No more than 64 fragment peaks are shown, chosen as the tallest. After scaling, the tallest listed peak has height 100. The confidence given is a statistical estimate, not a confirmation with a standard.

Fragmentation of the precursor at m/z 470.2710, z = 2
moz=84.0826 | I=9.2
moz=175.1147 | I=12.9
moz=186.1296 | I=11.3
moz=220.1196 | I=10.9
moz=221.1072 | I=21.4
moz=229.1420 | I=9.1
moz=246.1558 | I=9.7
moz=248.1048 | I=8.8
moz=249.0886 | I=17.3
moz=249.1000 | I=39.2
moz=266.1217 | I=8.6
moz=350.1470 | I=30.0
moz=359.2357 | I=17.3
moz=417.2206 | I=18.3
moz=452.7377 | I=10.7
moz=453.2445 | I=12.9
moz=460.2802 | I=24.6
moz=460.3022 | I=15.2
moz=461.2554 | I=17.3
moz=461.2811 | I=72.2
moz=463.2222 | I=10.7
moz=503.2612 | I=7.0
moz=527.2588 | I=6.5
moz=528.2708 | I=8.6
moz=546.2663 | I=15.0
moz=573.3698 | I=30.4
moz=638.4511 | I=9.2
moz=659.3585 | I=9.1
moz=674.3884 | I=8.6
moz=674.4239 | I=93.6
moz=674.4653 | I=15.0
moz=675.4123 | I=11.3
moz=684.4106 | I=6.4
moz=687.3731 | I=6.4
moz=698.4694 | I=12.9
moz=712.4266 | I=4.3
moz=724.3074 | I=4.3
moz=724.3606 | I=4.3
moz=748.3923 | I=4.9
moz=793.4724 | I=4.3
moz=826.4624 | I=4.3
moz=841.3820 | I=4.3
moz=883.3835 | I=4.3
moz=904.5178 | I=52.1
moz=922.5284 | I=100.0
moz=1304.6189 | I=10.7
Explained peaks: 175.1147 -> y1, 246.1558 -> y2, 359.2357 -> y3, 460.2802 -> y4, 573.3698 -> y5, 674.4239 -> y6, 266.1217 -> b2, 793.4724 -> y7-H2O, 249.1000 -> b2-NH3, 350.1470 -> b3-NH3, 463.2222 -> b4-NH3, 748.3923 -> b7-NH3, 461.2554 -> prec-H2O++, 453.2445 -> internal-HTIT
Call: QHTITLAR
Match probability: 99%
Mods: none; Chemical formula: C40H70N14O12; Calculated mass: 938.5298 Da; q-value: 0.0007; Order not fixed by the main ion series: Q1-H2

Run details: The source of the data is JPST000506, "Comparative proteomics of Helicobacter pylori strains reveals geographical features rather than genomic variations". Sample conditions: organism: Helicobacter pylori. The digesting enzyme was trypsin.